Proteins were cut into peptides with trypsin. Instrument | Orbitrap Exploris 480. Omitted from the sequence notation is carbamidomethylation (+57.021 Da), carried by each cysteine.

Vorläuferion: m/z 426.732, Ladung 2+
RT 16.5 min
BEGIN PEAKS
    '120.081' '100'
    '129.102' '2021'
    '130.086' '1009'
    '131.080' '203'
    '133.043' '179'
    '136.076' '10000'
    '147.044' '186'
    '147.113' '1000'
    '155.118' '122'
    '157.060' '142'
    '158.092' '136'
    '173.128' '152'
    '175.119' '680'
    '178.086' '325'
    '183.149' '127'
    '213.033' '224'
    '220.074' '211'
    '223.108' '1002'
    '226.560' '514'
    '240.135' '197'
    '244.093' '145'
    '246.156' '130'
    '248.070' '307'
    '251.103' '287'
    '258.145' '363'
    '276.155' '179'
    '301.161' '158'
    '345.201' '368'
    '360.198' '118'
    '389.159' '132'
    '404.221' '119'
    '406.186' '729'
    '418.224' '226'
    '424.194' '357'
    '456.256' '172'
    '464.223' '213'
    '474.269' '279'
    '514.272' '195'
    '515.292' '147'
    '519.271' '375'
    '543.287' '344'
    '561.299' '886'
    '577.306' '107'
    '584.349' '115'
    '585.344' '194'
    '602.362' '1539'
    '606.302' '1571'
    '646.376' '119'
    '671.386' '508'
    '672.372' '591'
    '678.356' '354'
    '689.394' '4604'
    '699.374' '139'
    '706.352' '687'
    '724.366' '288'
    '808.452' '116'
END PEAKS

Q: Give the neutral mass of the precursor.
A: (m/z − 1.00728) × 2 = 851.449 Da.

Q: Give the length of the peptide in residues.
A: Residue count: 7.

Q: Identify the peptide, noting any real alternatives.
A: YSGRLEK
Est. probability: 0.95
Other contenders: nothing close

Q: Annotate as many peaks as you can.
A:
147.11,y1
276.16,y2
602.36,y5
689.39,y6
345.20,y6++
251.10,b2
464.22,b4
577.31,b5
706.35,b6
129.10,y1-H2O
130.09,y1-NH3
258.15,y2-H2O
584.35,y5-H2O
671.39,y6-H2O
672.37,y6-NH3
223.11,a2
678.36,a6
301.16,internal SGR
456.26,internal GRLE
136.08,Y immonium

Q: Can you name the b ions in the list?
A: b2, b4, b5 and b6.